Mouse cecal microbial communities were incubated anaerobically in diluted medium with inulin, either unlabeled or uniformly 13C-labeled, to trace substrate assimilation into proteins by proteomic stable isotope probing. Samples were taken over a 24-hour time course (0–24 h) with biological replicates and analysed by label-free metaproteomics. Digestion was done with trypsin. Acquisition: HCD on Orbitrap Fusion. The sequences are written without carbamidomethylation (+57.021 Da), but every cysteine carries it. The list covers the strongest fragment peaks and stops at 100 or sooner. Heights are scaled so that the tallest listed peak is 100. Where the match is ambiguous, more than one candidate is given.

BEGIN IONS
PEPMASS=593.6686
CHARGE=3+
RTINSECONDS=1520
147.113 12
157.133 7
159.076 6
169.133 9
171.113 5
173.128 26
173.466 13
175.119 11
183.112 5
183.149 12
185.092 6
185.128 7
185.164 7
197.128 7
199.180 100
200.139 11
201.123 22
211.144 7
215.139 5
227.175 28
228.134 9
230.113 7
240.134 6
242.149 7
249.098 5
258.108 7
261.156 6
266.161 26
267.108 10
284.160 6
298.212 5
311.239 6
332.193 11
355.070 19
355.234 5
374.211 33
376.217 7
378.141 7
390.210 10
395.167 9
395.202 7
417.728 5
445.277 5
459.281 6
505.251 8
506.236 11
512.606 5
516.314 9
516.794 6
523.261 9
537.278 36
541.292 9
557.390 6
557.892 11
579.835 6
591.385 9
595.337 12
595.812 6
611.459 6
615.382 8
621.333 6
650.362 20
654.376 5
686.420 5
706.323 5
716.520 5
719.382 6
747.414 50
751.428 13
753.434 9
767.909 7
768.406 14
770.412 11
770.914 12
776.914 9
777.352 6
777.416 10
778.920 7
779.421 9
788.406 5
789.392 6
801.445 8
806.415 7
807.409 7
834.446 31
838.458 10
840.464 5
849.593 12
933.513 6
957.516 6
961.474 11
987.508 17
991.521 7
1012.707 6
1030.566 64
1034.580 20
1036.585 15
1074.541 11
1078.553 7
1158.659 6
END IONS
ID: LIQEHKPVSPLFNTR
Conf.: near certain
Share of listed intensity explained: 42% | Bond coverage: 11 of 14 | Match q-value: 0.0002 | Measured neutral mass: 1777.984 Da
Explained peaks: 175.119 is y1, 199.180 is a2, 227.175 is b2, 284.160 is int. PVS, 355.234 is b3, 374.211 is y6²⁺, 390.210 is y3, 395.167 is int. QEH, 395.202 is int. EHK, 417.728 is y7²⁺, 516.794 is b9²⁺, 523.261 is int. QEHK, 537.278 is y4, 579.835 is y10²⁺, 621.333 is b5, 650.362 is y5, 747.414 is y6, 767.909 is y13-H2O²⁺, 768.406 is y13-NH3²⁺, 776.914 is y13²⁺, 777.416 is y13²⁺ M+1, 834.446 is y7, 933.513 is y8, 1030.566 is y9, 1158.659 is y10